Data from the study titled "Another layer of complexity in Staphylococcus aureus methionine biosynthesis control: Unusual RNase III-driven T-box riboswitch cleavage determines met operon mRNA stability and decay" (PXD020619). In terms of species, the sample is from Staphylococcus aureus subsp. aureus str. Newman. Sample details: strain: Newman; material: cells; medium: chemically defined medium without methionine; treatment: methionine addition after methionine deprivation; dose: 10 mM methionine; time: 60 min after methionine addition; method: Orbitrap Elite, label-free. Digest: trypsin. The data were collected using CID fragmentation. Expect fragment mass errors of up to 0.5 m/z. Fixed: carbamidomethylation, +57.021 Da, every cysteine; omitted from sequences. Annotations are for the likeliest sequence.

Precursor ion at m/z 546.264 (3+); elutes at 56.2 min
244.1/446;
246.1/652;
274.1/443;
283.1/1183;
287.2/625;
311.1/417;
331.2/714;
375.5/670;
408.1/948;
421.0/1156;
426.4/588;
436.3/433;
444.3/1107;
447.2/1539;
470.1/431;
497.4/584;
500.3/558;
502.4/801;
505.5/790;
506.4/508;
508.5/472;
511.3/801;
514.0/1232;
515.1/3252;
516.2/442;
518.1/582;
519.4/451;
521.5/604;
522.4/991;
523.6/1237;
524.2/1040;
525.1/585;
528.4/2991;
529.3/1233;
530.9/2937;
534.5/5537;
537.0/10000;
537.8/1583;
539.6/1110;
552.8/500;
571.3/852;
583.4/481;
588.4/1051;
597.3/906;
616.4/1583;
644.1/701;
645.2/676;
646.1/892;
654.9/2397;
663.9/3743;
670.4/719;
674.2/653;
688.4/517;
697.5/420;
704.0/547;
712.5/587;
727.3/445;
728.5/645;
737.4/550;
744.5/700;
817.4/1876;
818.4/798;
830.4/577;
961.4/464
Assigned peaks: y2 +PK = 244.1, y3 +S = 331.2, y4 +L = 444.3, y5 +A = 515.1, y6 +T = 616.4, y7 +Q = 744.5, y12(2+) = 663.9, b2 +YF = 311.1, b7(2+) = 447.2, b8(2+) +Q = 511.3, b10(2+) +TA = 597.3, b12(2+) +LS = 697.5, y4-18 = 426.4, y5-18 = 497.4, y12-18(2+) = 654.9, b8-18(2+) = 502.4, b10-18(2+) = 588.4, a2 = 283.1, y5 isotope = 516.2
Proposed peptide: YFGHCIDQTALSPK (almost certain, 99%)
Formula: C73H109N19O22S
Theoretical neutral mass: 1635.7715 Da
Intensity explained: 30%
Bonds covered: 7 of 13
Organism: Staphylococcus aureus
Stretches of unproven order: Y1-F2, G3-D7, P13-K14